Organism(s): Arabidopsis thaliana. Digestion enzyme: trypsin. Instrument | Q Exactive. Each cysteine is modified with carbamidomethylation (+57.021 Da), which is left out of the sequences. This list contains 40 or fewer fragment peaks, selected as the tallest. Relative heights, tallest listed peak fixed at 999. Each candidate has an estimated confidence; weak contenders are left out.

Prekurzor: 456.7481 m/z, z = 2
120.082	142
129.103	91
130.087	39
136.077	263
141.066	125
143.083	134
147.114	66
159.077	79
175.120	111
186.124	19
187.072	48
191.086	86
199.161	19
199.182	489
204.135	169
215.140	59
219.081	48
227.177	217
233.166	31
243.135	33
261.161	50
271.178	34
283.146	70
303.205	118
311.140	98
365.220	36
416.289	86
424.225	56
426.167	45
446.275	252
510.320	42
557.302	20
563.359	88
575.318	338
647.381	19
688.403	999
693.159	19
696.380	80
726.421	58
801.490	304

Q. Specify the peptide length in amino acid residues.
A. It contains 8 residues.

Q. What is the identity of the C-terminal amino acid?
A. Lysine, written K.

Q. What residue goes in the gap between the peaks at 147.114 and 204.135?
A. The interval measures 57.021 and matches glycine (G), residue mass 57.021.

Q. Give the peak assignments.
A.
  147.114 y(1)
  204.135 y(2)
  303.205 y(3)
  416.289 y(4)
  563.359 y(5)
  726.421 y(6)
  187.072 b(2)
  129.103 y(1)-H2O
  130.087 y(1)-NH3
  186.124 y(2)-H2O
  159.077 a(2)
  424.225 int(YFL)
  426.167 int(DYF)
  120.082 immonium F
  136.077 immonium Y

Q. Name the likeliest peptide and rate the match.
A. ADYFLVGK, probability 99%

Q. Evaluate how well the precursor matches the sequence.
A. Computed m/z 456.7449, giving +7.0 ppm error.

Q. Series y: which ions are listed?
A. y1, y2, y3, y4, y5 and y6.

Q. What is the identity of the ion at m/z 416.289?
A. The peak at m/z 416.289 is the ion y(4), which here means the last 4 residues (LVGK), charge 1+.

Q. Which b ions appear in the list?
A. b2.